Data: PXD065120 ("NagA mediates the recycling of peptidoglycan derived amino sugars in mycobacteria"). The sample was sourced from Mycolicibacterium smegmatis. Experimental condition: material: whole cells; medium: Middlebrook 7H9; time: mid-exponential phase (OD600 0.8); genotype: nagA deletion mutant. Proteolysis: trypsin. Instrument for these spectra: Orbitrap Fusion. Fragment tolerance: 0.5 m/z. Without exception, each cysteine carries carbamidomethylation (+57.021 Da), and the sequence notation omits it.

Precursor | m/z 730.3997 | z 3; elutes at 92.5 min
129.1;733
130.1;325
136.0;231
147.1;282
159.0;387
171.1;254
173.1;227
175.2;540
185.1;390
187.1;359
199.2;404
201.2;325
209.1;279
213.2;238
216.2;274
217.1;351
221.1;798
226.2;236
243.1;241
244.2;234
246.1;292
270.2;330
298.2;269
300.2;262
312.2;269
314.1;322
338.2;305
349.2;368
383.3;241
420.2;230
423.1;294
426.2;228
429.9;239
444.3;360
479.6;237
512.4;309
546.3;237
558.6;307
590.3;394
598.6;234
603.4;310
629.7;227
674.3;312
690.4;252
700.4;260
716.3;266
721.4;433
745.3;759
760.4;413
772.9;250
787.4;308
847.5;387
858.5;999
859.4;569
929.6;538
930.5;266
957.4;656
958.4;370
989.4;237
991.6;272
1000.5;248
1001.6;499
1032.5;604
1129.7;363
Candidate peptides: {"MEIKDAVAVVTGGASGLGLATTK": 0.90}
Modified residues: none | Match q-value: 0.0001 | Taxon: Mycolicibacterium smegmatis | Neutral mass: 2188.177 Da
Interpreted peaks:
129.1,y1-18
147.1,y1
175.2,y3^2
349.2,y3
420.2,y4
429.9,b8^2
479.6,b9^2 or y11-18^2
590.3,y6
760.4,y8
787.4,b7
847.5,y9
858.5,b8
859.4,b8 M+1
957.4,b9
958.4,b9 M+1
1032.5,y12